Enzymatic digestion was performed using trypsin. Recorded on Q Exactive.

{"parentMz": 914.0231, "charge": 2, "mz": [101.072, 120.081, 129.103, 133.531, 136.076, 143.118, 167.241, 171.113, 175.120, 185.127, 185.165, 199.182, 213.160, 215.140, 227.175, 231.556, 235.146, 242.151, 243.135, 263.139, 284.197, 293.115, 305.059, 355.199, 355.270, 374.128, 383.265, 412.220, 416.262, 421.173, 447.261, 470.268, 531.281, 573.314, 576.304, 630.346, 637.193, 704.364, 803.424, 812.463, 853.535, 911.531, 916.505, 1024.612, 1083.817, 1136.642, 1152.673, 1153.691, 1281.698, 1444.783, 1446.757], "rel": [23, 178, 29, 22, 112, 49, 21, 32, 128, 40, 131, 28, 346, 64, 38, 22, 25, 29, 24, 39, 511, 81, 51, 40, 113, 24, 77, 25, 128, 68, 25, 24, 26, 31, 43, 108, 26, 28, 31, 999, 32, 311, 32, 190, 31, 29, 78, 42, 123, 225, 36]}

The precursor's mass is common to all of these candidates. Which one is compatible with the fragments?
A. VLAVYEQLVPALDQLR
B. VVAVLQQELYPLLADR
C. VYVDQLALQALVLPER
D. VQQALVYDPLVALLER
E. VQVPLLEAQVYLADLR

Option A. Per candidate, the matched b and y ions number 13 for A, 1 for B, 2 for C, 1 for D and 1 for E.

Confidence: confident
Fragment ions: 101.072 immonium Q, 136.076 immonium Y, 143.118 int(AV-CO), 171.113 int(AV), 175.120 y1+, 185.127 int(LA), 185.165 a2+, 213.160 b2+, 235.146 int(VY-CO), 242.151 int(QL), 263.139 int(VY), 284.197 b3+, 293.115 int(YE), 355.270 a4+, 383.265 b4+, 416.262 y3+, 421.173 int(YEQ), 447.261 y8-H2O++, 531.281 y4+, 803.424 b7+, 812.463 y7+, 911.531 y8+, 916.505 b8+, 1024.612 y9+, 1152.673 y10+, 1444.783 y12+